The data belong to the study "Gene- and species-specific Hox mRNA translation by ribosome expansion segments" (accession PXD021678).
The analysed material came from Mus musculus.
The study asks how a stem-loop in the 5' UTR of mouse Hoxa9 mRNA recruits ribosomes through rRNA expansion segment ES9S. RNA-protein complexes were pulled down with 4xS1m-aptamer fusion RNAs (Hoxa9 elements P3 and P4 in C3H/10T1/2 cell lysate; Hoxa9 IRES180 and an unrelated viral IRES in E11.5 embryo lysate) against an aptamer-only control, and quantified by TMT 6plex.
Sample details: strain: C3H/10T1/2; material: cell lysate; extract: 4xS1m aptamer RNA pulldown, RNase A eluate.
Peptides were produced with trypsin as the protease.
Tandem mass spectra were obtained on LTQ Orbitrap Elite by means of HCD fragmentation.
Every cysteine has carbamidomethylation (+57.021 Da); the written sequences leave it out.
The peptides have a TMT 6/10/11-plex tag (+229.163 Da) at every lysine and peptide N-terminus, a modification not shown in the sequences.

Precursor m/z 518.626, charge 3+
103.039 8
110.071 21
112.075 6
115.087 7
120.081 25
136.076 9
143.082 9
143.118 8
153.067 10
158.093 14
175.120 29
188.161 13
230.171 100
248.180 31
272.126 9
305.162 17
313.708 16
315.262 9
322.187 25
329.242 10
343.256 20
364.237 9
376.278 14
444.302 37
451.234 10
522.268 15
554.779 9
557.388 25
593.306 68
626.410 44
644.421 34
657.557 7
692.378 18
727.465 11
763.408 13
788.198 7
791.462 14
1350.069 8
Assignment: LTLSM(+15.99)AVAAEFR
Certainty: confident, 99%
Other possibilities: nothing close
Modifications: oxidation on M5; Formula: C66[13C]4H117N16[15N]O20S; Calculated monoisotopic mass: 1552.8486 Da; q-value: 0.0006
Peak labels: 230.171 [intact tag], 593.306 [y5], 626.410 [b4-H2O], 444.302 [b2], 644.421 [b4], 175.120 [y1], 557.388 [b3], 322.187 [y2], 120.081 [immonium F], 343.256 [b1], 692.378 [y6], 305.162 [y2-NH3], 522.268 [y4], 158.093 [y1-NH3], 791.462 [b5], 763.408 [y7], 451.234 [y3], 315.262 [a1], 143.082 [internal-AA], 272.126 [internal-AAE], 115.087 [internal-AA-CO]